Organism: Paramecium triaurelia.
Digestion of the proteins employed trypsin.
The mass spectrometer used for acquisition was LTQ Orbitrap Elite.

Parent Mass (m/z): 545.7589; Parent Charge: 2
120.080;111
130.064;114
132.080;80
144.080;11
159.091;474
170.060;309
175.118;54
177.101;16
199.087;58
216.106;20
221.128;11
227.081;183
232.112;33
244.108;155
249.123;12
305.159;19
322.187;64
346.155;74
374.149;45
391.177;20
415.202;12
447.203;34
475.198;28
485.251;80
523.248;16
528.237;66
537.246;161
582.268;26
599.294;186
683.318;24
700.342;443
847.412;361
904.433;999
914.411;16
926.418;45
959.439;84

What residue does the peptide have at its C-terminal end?
R, arginine.

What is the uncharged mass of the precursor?
1089.503 Da, calculated as (m/z − 1.00728) × 2.

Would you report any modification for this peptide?
No.

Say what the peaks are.
120.080 is immonium F, 159.091 is immonium W, 175.118 is y1, 221.128 is int. FT-CO, 244.108 is b2, 249.123 is int. FT, 305.159 is y2-NH3, 322.187 is y2, 391.177 is b3, 415.202 is y6-H2O 2+, 485.251 is y3, 537.246 is precursor-NH3 2+, 582.268 is y4-NH3, 599.294 is y4, 683.318 is y5-NH3, 700.342 is y5, 847.412 is y6, 904.433 is y7

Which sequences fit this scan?
WGFTNYFR
Reliability: firm
Lower-ranked matches: none close